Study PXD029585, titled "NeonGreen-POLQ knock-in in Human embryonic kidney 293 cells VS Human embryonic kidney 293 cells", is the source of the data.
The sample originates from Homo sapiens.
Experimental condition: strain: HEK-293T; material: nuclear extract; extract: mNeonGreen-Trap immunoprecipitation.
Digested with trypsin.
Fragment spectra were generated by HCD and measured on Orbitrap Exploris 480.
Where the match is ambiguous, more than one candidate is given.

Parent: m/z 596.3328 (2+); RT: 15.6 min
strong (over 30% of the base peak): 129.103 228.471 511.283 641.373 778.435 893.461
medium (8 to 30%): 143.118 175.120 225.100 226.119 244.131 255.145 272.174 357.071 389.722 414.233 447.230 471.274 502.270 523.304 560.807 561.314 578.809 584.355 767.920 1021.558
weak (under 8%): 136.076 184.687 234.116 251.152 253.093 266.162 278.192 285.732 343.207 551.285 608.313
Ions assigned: {"y1": 175.120, "y2": 272.174, "y3": 343.207, "y4": 471.274, "y5": 584.355, "y6": 641.373, "y7": 778.435, "y7++": 389.722, "y8": 893.461, "y8++": 447.230, "y9": 1021.558, "y9++": 511.283, "y10++": 560.807, "b4": 414.233, "b5": 551.285, "b6": 608.313, "y2-NH3": 255.145, "y9-H2O++": 502.270, "a2": 143.118, "a5": 523.304, "int(DH-CO)": 225.100, "int(KD)": 244.131, "int(DH)": 253.093}
Match: AVKDHGLQAPR
Estimated confidence: 99%
Runners-up: none
PTMs: none
Explained intensity: 62%
Bond coverage: 10 of 10
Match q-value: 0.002
Measured neutral mass: 1190.651 Da